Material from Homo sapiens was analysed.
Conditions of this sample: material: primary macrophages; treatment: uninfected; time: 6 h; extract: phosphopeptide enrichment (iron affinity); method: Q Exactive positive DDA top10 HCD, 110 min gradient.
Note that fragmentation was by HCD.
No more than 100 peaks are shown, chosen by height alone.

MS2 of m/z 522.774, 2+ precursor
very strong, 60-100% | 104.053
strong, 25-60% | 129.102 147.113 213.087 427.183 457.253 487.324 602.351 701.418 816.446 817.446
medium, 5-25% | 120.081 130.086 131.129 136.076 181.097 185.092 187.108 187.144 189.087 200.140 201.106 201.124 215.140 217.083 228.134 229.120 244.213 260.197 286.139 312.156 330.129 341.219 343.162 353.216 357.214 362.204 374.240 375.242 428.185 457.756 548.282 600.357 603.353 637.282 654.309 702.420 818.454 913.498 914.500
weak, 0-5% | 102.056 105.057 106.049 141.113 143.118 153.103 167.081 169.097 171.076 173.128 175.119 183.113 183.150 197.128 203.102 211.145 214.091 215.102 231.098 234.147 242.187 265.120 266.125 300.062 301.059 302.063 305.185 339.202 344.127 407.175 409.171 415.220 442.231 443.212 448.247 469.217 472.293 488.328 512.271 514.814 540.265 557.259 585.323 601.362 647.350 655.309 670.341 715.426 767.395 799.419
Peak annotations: immonium M = 104.053 | immonium M isotope = 105.057 | y1-H2O = 129.102 | y1-NH3 = 130.086 | y1 = 147.113 | internal-PD-CO = 185.092 | internal-DV-CO = 187.108 | internal-LN-CO = 200.140 | a2 = 201.106 | internal-N[Deamidated]L-CO = 201.124 | internal-PD = 213.087 | internal-PD isotope = 214.091 | internal-DV = 215.102 | internal-LN = 228.134 | internal-N[Deamidated]L = 229.120 | y2-H2O = 242.187 | y2 = 260.197 | internal-PDV = 312.156 | internal-DVN[Deamidated] = 330.129 | internal-LNL = 341.219 | internal-N[Deamidated]LN = 343.162 | b3 = 344.127 | y3-NH3 = 357.214 | y3 = 374.240 | y3 isotope = 375.242 | internal-PDVN[Deamidated] = 427.183 | internal-PDVN[Deamidated] isotope = 428.185 | internal-VN[Deamidated]LN = 442.231 | internal-DVN[Deamidated]L = 443.212 | y8-H2O^2 = 448.247 | y8^2 = 457.253 | y8^2 isotope = 457.756 | y4 = 487.324 | y4 isotope = 488.328 | internal-PDVN[Deamidated]L = 540.265 | y5-NH3 = 585.323 | y5 = 602.351 | y5 isotope = 603.353 | internal-PDVN[Deamidated]LN = 654.309 | internal-PDVN[Deamidated]LN isotope = 655.309 | y6 = 701.418 | y6 isotope = 702.420 | y7-NH3 = 799.419 | y7 = 816.446 | y7 isotope = 817.446 | y7 2nd isotope = 818.454 | y8 = 913.498 | y8 isotope = 914.500
First choice: MPDVN[Deamidated]LNLK, probability 0.99
Source protein: Neuroblast differentiation-associated protein AHNAK (AHNAK, Q09666)
Protein positions: 2186-2194
Measured neutral mass: 1043.533 Da
Order not shown by the fragments: none